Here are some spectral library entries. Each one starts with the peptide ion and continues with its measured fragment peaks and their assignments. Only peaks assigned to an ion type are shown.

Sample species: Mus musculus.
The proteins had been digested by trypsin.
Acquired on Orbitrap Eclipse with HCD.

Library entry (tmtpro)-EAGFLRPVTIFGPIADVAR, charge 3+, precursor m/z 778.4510
112.087 106 <immonium R-NH3>
120.081 339 <immonium F>
158.092 118 <y1-NH3>
175.119 548 <y1>
229.130 140 <y2-NH3>
246.156 98 <y2>
298.177 125 <int(PVT)>
305.215 76 <intact tag>
345.225 999 <y3>
397.209 172 <int(PIAD)>
434.258 137 <b1>
460.252 91 <y4>
489.789 138 <b6²⁺>
562.316 103 <b3>
694.916 91 <b10²⁺>
695.416 104 <b10²⁺ M+1>
709.385 225 <b4>
741.427 112 <y7>
768.449 78 <b11²⁺>
768.950 120 <b11²⁺ M+1>
796.960 232 <b12²⁺>
797.462 337 <b12²⁺ M+1>
798.448 228 <y8>
822.466 101 <b5>
945.516 178 <y9>
950.546 79 <y18²⁺>
961.544 179 <b6-NH3>
995.061 124 <b16²⁺>
995.563 286 <b16²⁺ M+1>
1058.598 101 <y10>
1059.600 108 <y10 M+1>
1080.104 81 <b18²⁺>
1159.649 167 <y11>
1355.770 634 <y13>
1356.773 695 <y13 M+1>
P(correct): 99%